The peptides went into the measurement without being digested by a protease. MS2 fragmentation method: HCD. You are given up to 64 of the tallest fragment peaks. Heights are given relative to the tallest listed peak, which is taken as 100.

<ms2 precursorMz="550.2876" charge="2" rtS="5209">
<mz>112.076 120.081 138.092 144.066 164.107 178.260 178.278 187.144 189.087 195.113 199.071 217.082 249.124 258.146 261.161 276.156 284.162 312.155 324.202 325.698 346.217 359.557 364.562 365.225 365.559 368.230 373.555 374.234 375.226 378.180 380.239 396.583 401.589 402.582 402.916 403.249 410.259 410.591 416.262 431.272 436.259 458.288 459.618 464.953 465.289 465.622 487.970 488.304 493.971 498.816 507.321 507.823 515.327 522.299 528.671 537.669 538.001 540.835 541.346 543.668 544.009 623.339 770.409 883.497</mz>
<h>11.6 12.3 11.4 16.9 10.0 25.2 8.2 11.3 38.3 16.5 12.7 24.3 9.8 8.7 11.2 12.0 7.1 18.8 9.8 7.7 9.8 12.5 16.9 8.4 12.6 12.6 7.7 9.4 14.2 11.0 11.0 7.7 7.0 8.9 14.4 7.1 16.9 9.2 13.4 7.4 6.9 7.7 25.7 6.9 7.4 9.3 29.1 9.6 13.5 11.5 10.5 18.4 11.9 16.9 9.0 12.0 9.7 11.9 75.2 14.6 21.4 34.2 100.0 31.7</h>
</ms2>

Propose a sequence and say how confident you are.
* DTIFTFVEK	confident, 99%

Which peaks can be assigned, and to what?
[(276.156, "y2"), (375.226, "y3"), (522.299, "y4"), (623.339, "y5"), (770.409, "y6"), (883.497, "y7"), (217.082, "b2"), (258.146, "y2-H2O"), (199.071, "b2-H2O"), (312.155, "b3-H2O"), (189.087, "a2"), (120.081, "Imm-F")]

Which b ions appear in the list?
b2.

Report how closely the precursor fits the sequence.
The theoretical value, m/z 550.2871, yields a relative error of +0.8 ppm.

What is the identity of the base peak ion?
m/z 770.409 is assigned as y6, that is, the last 6 residues (FTFVEK), charge 1+.

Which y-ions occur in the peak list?
y2, y3, y4, y5, y6 and y7.